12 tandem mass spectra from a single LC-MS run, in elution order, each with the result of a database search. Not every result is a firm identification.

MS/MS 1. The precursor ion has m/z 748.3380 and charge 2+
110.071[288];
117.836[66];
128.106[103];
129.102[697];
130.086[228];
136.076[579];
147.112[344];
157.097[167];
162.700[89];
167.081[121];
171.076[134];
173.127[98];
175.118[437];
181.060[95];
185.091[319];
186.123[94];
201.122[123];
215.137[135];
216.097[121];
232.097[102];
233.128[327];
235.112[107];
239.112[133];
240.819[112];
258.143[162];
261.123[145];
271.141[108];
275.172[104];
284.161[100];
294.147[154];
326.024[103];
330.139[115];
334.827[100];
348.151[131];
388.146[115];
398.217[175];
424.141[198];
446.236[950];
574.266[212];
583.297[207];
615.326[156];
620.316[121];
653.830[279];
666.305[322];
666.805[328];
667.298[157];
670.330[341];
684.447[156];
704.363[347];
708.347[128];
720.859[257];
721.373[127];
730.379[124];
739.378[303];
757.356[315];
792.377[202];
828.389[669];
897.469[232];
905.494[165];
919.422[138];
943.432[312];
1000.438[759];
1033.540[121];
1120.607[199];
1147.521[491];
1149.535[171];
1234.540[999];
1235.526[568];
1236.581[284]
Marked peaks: y1 = 175.118, y4 = 446.236, y5 = 583.297, y6 = 670.330, y7 = 757.356, y8 = 828.389, y9 = 943.432, y10 = 1000.438, y11 = 1147.521, y11^2 = 574.266, y12 = 1234.540, y13^2 = 666.305, b2 = 261.123, b3 = 348.151, b3-H2O = 330.139, a2 = 233.128, int PS-CO = 157.097, int PS-H2O = 167.081, int PS = 185.091, immonium H = 110.071, immonium Y = 136.076, y13^2 iso1 = 666.805
Sequence: YPSFGDASSHPSSR with an M+1 precursor
Certainty: confident
Modified residues: none
Chemical formula: C64H91N19O23
Protein: Fibroblast growth factor receptor substrate 2 (Frs2, Q8C180)

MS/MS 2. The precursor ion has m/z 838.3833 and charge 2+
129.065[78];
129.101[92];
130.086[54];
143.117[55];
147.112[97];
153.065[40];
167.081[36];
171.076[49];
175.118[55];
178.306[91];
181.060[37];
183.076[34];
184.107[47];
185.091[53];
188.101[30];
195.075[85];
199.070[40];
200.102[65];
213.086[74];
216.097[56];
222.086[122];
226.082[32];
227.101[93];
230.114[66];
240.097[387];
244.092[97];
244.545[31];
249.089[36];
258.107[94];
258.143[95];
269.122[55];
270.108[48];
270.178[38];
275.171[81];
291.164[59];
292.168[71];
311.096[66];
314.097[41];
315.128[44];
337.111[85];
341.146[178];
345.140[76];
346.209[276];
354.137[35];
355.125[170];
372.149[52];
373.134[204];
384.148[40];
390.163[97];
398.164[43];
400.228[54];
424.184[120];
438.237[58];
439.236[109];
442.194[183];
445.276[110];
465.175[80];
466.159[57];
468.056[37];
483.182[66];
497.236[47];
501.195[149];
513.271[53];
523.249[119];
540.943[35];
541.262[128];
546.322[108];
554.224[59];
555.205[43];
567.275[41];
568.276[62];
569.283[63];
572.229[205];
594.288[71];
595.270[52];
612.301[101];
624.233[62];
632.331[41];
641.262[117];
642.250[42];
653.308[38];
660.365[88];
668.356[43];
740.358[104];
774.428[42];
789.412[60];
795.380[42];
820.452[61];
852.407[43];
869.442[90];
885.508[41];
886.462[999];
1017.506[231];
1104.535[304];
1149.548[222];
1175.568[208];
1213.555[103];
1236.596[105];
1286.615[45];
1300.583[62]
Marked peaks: y1 = 147.112, y2 = 275.171, y3 = 346.209, y4 = 445.276, y5 = 546.322, y6 = 660.365, y7 = 789.412, y8 = 886.462, y9 = 1017.506, y10 = 1104.535, y11 = 1175.568, b2 = 258.107, b3 = 373.134, b4 = 501.195, b5 = 572.229, y1-H2O = 129.101, y1-NH3 = 130.086, y2-NH3 = 258.143, y8-NH3 = 869.442, y12-NH3 = 1286.615, b2-H2O = 240.097, b3-H2O = 355.125, b4-H2O = 483.182, b5-H2O = 554.224, b5-NH3 = 555.205, a1 = 129.065, a2 = 230.114, a3 = 345.140, int NT-CO = 188.101, int QA = 200.102, int NT = 216.097, int PE = 227.101, int DQ = 244.092, int DQA = 315.128, int PEN = 341.146, int PENT = 442.194, int PENTV = 541.262, int PENTVA = 612.301
Sequence: [Acetyl]-NTDQASMPENTVAQK
Certainty: probable
Modified residues: acetylation on the N-terminus
Chemical formula: C67H110N20O28S
Protein: Myosin-10 (Myh10, Q61879)

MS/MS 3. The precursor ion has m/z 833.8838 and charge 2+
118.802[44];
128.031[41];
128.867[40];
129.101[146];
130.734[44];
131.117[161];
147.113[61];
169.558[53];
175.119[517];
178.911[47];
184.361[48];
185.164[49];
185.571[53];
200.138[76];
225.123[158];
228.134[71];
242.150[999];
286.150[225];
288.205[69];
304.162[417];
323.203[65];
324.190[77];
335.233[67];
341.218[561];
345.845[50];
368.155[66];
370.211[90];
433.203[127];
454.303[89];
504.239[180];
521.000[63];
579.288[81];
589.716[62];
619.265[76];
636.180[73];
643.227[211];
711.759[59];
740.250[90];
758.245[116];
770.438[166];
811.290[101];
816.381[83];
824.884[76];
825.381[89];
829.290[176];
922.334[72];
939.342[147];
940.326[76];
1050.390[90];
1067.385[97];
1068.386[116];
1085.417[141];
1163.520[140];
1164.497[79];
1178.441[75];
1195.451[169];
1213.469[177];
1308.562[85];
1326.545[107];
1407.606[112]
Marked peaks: y1 = 175.119, y2 = 304.162, y3 = 433.203, y4 = 504.239, y5 = 643.227, y6 = 758.245, y7 = 829.290, y9 = 1085.417, y10 = 1213.469, y11 = 1326.545, b2 = 242.150, b3 = 341.218, b4 = 454.303, b10 = 1163.520, y2-H2O = 286.150, y6-H2O = 740.250, y7-H2O = 811.290, y8-H2O = 939.342, y8-NH3 = 940.326, y9-H2O = 1067.385, y9-NH3 = 1068.386, y10-H2O = 1195.451, y12-H2O = 1407.606, b2-NH3 = 225.123, b3-H2O = 323.203, b3-NH3 = 324.190, parent-H2O^2 = 824.884, parent-NH3^2 = 825.381, int QV-CO = 200.138, int QV = 228.134, int LQQ = 370.211
Sequence: IQVLQQQADDAEER with an aluminium ion in place of three protons (+23.958 Da); the site is not settled
Certainty: probable

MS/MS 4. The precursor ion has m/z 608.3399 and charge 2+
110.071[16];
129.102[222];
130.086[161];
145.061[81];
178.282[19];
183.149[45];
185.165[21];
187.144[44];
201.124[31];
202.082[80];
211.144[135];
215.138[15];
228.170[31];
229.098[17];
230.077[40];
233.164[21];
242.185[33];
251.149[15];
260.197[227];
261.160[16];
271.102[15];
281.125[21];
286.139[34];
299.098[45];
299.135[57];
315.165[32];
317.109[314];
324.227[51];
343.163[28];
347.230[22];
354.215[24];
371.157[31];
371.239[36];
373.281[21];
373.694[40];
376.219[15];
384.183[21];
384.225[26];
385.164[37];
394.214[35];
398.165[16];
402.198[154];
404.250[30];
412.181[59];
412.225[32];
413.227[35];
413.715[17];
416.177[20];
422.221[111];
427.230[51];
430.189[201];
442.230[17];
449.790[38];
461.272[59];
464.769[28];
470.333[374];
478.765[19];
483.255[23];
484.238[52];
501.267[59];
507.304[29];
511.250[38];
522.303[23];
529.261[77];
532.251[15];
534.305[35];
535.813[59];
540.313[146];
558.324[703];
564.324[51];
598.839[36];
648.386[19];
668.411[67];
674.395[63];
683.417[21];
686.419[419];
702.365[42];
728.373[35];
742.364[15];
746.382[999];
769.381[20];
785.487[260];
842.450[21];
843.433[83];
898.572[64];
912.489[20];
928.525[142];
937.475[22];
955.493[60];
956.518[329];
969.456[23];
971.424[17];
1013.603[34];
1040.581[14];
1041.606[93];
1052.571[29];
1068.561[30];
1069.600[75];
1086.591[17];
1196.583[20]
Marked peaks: y2 = 260.197, y3 = 347.230, y4 = 404.250, y5 = 461.272, y6 = 558.324, y7 = 686.419, y8 = 785.487, y9 = 898.572, y9^2 = 449.790, y10 = 1013.603, y10^2 = 507.304, y11^2 = 535.813, y12^2 = 564.324, b2 = 145.061, b3 = 202.082, b4 = 317.109, b5 = 430.189, b6 = 529.261, b12 = 1068.561, y1-H2O = 129.102, y1-NH3 = 130.086, y2-H2O = 242.185, y6-H2O = 540.313, y7-H2O = 668.411, b4-H2O = 299.098, b5-H2O = 412.181, b6-H2O = 511.250, b11-H2O = 937.475, a5 = 402.198, a6 = 501.267, parent-H2O^2 = 598.839, int SL = 201.124, int VK = 228.170, int GGD = 230.077, int GDL = 286.139, int PGGS = 299.135, int GGSL = 315.165, int GGDL = 343.163
Sequence: SGGDLVKPGGSLK with an M+1 precursor
Certainty: confident
Modified residues: none
Chemical formula: C52H91N15O18

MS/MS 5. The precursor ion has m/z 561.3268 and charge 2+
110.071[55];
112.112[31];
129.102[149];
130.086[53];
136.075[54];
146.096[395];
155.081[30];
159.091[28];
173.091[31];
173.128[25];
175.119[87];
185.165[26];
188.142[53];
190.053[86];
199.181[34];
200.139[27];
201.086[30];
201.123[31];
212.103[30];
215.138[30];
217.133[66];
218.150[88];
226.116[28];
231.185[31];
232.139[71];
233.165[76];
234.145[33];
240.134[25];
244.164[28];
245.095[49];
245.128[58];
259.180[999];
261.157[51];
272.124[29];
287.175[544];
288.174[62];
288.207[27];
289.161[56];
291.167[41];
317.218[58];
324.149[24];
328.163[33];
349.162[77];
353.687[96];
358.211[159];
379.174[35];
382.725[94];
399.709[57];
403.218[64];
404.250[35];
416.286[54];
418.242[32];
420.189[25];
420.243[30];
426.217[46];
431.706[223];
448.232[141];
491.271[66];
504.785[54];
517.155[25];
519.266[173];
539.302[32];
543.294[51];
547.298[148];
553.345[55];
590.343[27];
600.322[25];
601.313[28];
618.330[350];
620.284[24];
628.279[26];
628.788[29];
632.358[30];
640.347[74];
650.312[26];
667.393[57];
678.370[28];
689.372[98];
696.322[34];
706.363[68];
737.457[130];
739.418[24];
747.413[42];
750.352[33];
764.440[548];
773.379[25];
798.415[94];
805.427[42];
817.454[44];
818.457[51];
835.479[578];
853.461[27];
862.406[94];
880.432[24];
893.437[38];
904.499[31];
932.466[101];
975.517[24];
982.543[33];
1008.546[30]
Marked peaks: y2 = 218.150, y3 = 317.218, y4 = 416.286, y5 = 553.345, y6 = 667.393, y7 = 764.440, y7^2 = 382.725, y8 = 835.479, y8^2 = 418.242, y9 = 982.543, b2 = 287.175, b3 = 358.211, b6 = 706.363, b6^2 = 353.687, b7 = 805.427, b7^2 = 403.218, b8 = 904.499, y1-H2O = 129.102, y1-NH3 = 130.086, y2-H2O = 200.139, y2-NH3 = 201.123, y7-NH3 = 747.413, y8-NH3 = 818.457, a1 = 112.112, a2 = 259.180, a6 = 678.370, int PN = 212.103, int PNH = 349.162, int PNHV = 448.232, int PNHVV = 547.298, int PNHVVA = 618.330, immonium H = 110.071
Sequence: [Delta:H(2)C(2)]-IFAPNHVVAK
Certainty: possible

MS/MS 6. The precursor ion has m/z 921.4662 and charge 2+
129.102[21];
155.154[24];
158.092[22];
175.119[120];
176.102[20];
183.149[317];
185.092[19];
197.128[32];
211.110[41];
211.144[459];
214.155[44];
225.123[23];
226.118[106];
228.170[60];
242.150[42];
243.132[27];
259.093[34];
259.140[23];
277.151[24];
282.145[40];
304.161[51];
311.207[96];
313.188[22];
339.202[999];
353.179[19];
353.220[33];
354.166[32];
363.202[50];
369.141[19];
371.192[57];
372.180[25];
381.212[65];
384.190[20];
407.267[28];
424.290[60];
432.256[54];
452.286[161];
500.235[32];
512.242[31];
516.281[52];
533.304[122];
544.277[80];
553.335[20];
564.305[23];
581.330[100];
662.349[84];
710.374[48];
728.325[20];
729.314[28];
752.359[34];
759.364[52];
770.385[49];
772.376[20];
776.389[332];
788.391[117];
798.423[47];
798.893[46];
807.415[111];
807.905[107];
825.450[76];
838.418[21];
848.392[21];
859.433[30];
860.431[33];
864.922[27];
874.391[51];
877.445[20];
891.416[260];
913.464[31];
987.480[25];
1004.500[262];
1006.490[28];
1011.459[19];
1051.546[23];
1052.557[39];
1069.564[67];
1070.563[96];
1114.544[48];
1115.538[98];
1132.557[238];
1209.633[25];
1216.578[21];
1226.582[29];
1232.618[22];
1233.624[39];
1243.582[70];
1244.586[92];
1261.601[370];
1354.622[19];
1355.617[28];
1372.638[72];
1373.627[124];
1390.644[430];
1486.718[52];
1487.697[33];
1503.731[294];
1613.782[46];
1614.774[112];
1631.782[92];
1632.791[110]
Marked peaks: y1 = 175.119, y2 = 304.161, y3 = 432.256, y4 = 533.304, y5 = 662.349, y6 = 776.389, y7 = 891.416, y8 = 1004.500, y9 = 1132.557, y10 = 1261.601, y11 = 1390.644, y12 = 1503.731, y13 = 1631.782, b2 = 211.144, b3 = 339.202, b4 = 452.286, b5 = 581.330, b6 = 710.374, y1-NH3 = 158.092, y4-NH3 = 516.281, y6-NH3 = 759.364, y7-NH3 = 874.391, y8-NH3 = 987.480, y9-H2O = 1114.544, y9-NH3 = 1115.538, y10-H2O = 1243.582, y10-NH3 = 1244.586, y11-H2O = 1372.638, y11-NH3 = 1373.627, y13-H2O = 1613.782, y13-NH3 = 1614.774, b5-NH3 = 564.305, a2 = 183.149, a3 = 311.207, a4 = 424.290, a5 = 553.335, int QL-CO = 214.155, int LE-H2O = 225.123, int QL = 242.150, int LE = 243.132, int EE = 259.093, int AQL = 313.188, int QLE-H2O = 353.179, int QLE = 371.192, int QLEE = 500.235, y13 iso1 = 1632.791
Sequence: [Delta:H(2)C(2)]-IAQLEEQLDNETKER
Certainty: likely

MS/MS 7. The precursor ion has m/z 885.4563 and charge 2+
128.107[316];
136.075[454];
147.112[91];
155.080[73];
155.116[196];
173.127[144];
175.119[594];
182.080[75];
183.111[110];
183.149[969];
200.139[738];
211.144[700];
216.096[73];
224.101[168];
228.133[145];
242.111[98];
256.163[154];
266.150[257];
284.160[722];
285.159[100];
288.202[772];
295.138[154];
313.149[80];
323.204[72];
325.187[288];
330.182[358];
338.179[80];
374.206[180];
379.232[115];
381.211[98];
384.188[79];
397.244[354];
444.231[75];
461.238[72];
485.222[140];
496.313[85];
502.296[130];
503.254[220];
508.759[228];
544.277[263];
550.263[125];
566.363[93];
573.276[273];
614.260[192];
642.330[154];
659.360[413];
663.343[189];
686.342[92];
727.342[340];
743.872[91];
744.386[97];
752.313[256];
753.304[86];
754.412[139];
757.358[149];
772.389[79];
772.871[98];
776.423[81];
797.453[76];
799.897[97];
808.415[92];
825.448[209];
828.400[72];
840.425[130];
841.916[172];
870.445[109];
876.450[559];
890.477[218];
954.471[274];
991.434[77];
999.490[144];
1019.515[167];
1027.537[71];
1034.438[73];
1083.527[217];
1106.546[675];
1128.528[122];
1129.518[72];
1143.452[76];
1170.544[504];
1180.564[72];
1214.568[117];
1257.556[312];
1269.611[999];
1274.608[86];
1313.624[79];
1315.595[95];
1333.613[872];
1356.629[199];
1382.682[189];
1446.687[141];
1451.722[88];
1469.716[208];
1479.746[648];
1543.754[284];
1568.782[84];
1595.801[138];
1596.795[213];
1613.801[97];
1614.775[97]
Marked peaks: y1 = 175.119, y4 = 503.254, y5 = 659.360, y7^2 = 444.231, y8^2 = 508.759, y9^2 = 573.276, y10 = 1274.608, y12^2 = 743.872, b2 = 284.160, b3 = 397.244, b4 = 496.313, b6 = 754.412, b13 = 1595.801, y5-NH3 = 642.330, y6-NH3 = 757.358, y7-NH3 = 870.445, y8-NH3 = 999.490, y9-NH3 = 1128.528, y10-NH3 = 1257.556, y11-NH3 = 1356.629, y12-NH3 = 1469.716, y13-H2O = 1596.795, b2-H2O = 266.150, b3-H2O = 379.232, a1 = 128.107, a2 = 256.163, parent-H2O^2 = 876.450
Sequence: [Acetyl]-IQLVEEELDRAQER
Certainty: likely

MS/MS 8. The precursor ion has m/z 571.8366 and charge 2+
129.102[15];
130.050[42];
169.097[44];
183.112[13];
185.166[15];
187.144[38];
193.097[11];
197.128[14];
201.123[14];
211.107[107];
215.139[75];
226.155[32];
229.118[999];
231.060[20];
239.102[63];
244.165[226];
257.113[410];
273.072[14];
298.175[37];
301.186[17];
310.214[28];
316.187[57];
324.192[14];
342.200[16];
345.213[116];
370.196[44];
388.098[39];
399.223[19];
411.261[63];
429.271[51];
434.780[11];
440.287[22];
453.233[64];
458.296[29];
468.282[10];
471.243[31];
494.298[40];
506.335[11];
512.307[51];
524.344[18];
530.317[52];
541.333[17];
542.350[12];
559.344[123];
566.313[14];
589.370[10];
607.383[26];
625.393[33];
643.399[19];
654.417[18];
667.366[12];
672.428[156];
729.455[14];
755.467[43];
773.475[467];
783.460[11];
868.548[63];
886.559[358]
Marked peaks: y2 = 244.165, y3 = 345.213, y4 = 458.296, y5 = 559.344, y6 = 672.428, y7 = 773.475, y8 = 886.559, b2 = 257.113, b3 = 370.196, b4 = 471.243, y1-H2O = 129.102, y2-H2O = 226.155, y4-H2O = 440.287, y5-H2O = 541.333, y6-H2O = 654.417, y7-H2O = 755.467, y8-H2O = 868.548, y8-H2O^2 = 434.780, b2-H2O = 239.102, b4-H2O = 453.233, b5-H2O = 566.313, b6-H2O = 667.366, a1 = 130.050, a2 = 229.118, a3 = 342.200, int LT-CO = 187.144, int LT-H2O = 197.128, int LT = 215.139, int TIT-H2O = 298.175, int TIT = 316.187, int LTIT = 429.271
Sequence: [Acetyl]-DVLTITLTPK
Certainty: likely

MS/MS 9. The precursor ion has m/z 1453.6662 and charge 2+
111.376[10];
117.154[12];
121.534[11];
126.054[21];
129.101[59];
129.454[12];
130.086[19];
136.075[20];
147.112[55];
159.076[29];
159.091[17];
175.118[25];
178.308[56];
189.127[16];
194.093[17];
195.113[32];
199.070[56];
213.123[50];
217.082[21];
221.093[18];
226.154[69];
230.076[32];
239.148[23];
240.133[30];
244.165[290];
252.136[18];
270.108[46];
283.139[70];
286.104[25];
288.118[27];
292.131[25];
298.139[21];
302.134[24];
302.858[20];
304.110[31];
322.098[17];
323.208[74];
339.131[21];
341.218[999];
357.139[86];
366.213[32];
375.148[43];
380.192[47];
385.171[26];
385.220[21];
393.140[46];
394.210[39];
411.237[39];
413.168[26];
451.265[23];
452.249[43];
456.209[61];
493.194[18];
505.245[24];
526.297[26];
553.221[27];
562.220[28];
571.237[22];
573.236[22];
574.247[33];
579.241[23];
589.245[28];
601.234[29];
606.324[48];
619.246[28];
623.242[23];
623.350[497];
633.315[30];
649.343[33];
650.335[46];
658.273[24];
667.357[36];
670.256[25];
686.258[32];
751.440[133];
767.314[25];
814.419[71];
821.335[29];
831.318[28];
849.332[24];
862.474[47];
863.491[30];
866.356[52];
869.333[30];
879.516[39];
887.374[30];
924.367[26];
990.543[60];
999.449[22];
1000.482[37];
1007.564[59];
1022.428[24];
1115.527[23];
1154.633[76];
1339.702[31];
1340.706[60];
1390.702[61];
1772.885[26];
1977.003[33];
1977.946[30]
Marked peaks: y1 = 147.112, y2 = 244.165, y3 = 341.218, y5 = 526.297, y6 = 623.350, y7 = 751.440, y9 = 1007.564, b2 = 159.076, b3 = 288.118, b4 = 375.148, y1-H2O = 129.101, y1-NH3 = 130.086, y2-H2O = 226.154, y3-H2O = 323.208, y4-H2O = 451.265, y4-NH3 = 452.249, y6-NH3 = 606.324, y8-NH3 = 862.474, y9-NH3 = 990.543, b3-H2O = 270.108, b4-H2O = 357.139, int PP = 195.113, int SQ[Deamidated]-H2O = 199.070, int SQ[Deamidated] = 217.082, int PGQ = 283.139, int YQ = 292.131, int PGQP = 380.192, int QQK = 385.220, immonium Y = 136.075, immonium W = 159.091
Sequence: ASQ[Deamidated]SLDYDGDSYMNWYQQKPGQPPK with an M+2 precursor
Certainty: probable
Modified residues: deamidation on Q3
Chemical formula: C128H182N32O44S
Protein: Ig kappa chain V-III region PC 7210 (P01668)

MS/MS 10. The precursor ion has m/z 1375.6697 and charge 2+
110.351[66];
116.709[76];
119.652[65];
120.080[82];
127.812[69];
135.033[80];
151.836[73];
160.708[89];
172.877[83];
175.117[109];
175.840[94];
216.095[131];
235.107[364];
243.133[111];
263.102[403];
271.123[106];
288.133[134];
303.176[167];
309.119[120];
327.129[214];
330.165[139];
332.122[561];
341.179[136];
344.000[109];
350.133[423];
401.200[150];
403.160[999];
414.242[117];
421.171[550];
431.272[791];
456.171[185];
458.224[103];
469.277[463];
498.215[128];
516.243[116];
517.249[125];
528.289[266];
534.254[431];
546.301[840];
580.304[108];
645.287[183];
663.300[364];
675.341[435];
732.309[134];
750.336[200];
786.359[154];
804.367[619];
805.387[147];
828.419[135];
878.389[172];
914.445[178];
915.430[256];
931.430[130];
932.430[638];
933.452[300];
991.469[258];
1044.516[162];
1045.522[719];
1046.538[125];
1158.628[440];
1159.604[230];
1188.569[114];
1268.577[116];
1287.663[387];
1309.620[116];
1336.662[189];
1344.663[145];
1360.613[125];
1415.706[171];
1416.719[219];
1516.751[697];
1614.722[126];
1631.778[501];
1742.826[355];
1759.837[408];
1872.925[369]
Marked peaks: y3 = 431.272, y4 = 546.301, y5 = 675.341, y7 = 932.430, y8 = 1045.522, y9 = 1158.628, y10 = 1287.663, y11 = 1415.706, y12 = 1516.751, y13 = 1631.778, y14 = 1759.837, y15 = 1872.925, y17^2 = 1044.516, b2 = 263.102, b3 = 350.133, b4 = 421.171, b5 = 534.254, b6 = 663.300, b7 = 750.336, b8 = 878.389, b9 = 991.469, y3-NH3 = 414.242, y4-H2O = 528.289, y6-H2O = 786.359, y7-H2O = 914.445, y7-NH3 = 915.430, y14-NH3 = 1742.826, y22-NH3^2 = 1309.620, b3-H2O = 332.122, b4-H2O = 403.160, b5-H2O = 516.243, b6-H2O = 645.287, b7-H2O = 732.309, a2 = 235.107, int SQ = 216.095, int LE = 243.133, int LES = 330.165, int SALE = 401.200, int LESQ = 458.224, immonium F = 120.080, y11 iso1 = 1416.719
Sequence: DFSALESQLQDTQELLQEEN[Deamidated]RQK
Certainty: probable
Modified residues: deamidation on N20
Chemical formula: C115H184N32O46
Protein: Myosin-9 (Myh9, Q8VDD5)

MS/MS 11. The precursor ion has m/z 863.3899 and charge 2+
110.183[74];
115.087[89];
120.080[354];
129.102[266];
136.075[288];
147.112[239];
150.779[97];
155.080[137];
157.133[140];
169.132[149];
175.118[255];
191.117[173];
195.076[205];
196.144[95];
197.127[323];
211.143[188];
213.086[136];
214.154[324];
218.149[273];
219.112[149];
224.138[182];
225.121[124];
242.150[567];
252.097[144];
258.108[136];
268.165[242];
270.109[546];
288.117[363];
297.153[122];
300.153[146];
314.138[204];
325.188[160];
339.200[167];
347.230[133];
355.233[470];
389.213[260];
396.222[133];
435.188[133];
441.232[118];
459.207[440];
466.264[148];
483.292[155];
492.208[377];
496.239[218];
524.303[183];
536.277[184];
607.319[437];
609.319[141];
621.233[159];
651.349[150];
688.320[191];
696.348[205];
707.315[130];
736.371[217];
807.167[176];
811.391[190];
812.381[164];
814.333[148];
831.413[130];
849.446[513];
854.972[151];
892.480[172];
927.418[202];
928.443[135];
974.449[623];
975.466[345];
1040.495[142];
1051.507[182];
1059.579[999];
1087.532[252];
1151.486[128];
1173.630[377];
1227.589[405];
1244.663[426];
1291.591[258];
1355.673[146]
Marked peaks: y1 = 147.112, y2 = 218.149, y4 = 496.239, y5 = 609.319, y6 = 696.348, y7 = 811.391, y8 = 974.449, y9 = 1087.532, y11 = 1291.591, b3 = 288.117, b4 = 435.188, b5 = 492.208, y1-H2O = 129.102, y11-CH4SO = 1227.589, b2-H2O = 213.086, b3-H2O = 270.109, b6-H2O = 621.233, immonium F = 120.080, immonium Y = 136.075
Sequence: [Formyl]-TTGFGM[Oxidation]IYDSLDYAK
Certainty: probable
Modified residues: formylation on the N-terminus and oxidation on M6
Chemical formula: C77H112N16O27S
Protein: Small ribosomal subunit protein eS24 (Rps24, P62849)

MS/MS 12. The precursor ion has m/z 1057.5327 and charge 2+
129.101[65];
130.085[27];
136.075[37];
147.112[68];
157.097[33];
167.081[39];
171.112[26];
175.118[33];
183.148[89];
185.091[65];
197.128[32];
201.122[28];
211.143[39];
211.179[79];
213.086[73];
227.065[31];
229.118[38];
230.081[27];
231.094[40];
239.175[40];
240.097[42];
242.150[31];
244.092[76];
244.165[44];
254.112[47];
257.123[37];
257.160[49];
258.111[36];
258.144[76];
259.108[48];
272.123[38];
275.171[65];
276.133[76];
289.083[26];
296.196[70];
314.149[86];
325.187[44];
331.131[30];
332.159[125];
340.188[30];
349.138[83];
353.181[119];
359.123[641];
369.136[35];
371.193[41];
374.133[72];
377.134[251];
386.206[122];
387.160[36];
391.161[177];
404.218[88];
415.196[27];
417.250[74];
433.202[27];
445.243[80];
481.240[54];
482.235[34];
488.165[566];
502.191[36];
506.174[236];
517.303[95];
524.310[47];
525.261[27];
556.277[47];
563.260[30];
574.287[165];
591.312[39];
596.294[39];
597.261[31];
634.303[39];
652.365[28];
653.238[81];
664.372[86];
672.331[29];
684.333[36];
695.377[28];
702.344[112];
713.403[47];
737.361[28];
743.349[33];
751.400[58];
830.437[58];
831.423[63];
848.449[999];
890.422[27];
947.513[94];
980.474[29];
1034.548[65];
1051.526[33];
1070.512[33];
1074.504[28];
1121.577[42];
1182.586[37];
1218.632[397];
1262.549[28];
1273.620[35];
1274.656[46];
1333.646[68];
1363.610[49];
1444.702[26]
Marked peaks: y1 = 147.112, y5 = 525.261, y6 = 672.331, y10 = 1074.504, y12 = 1262.549, y13 = 1363.610, b2 = 239.175, b3 = 296.196, b5 = 524.310, b6 = 652.365, y1-H2O = 129.101, y1-NH3 = 130.085, a2 = 211.179, immonium Y = 136.075
Sequence: [Delta:H(2)C(2)]-IVGLDQVTGMTETAFGSAYK
Certainty: possible

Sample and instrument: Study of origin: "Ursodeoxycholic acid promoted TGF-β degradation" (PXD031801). Material from Mus musculus was analysed. Digestion of the proteins employed trypsin. The instrument was Orbitrap Fusion Lumos, and the fragmentation method was HCD.